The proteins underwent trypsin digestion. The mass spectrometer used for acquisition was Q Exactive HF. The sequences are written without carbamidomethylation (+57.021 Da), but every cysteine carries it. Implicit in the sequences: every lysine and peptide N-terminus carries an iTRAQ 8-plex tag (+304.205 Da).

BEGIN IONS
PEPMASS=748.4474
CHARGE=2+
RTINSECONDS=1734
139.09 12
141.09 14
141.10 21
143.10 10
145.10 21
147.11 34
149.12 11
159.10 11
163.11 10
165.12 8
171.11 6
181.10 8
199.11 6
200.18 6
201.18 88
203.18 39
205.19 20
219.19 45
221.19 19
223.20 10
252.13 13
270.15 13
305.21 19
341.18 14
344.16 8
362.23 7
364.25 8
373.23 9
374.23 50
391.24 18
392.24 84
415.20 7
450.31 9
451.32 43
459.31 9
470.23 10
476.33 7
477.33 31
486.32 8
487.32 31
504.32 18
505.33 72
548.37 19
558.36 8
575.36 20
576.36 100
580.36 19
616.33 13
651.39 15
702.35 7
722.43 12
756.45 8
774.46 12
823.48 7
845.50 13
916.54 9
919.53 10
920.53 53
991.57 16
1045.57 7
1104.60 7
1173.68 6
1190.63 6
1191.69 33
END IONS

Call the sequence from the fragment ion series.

The precursor's neutral mass is 1494.880 Da, given m/z 748.4474 and charge 2+.

From the C-terminus, the y series, with water plus one proton (19.018) as its origin:
y1 451.32: +432.30 = K(+304.21)
y2 580.36: +129.04 = E
y3 651.39: +71.03 = A
y4 722.43: +71.04 = A
y5 823.48: +101.05 = T
y6 920.53: +97.05 = P
y7 991.57: +71.04 = A
How far from the last y ion to MH+? 504.32 = a gap that could be L/I + S, or T + V, after taking off the terminal +304.21

Stepping through the b ions from the N-terminus, beginning from a proton (1.007):
b1 392.24: +391.23 = S with the terminal +304.21
b2 505.33: +113.09 = L/I
b3 576.36: +71.03 = A
b5 774.46: +198.10 = a gap that could be P + T
b6 845.50: +71.04 = A
b7 916.54: +71.04 = A
b8 1045.57: +129.03 = E
Remaining mass between the last b ion and MH+ - H2O: 432.31 = K(+304.21)

Peptide: SLAPTAAEK | calculated mass: 1494.887 Da. The masses do not tell L from I, so that choice is not read from the ladders.

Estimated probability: 99%
Explained peaks:
451.32 → y1
580.36 → y2
651.39 → y3
722.43 → y4
823.48 → y5
920.53 → y6
991.57 → y7
392.24 → b1
505.33 → b2
576.36 → b3
774.46 → b5
845.50 → b6
916.54 → b7
1045.57 → b8
487.32 → b2-H2O
558.36 → b3-H2O
756.45 → b5-H2O
364.25 → a1
477.33 → a2
548.37 → a3
171.11 → PT-CO internal
181.10 → PT-H2O internal
199.11 → PT internal
252.13 → APT-H2O internal
270.15 → APT internal
341.18 → APTA internal
470.23 → PTAAE internal
305.21 → whole tag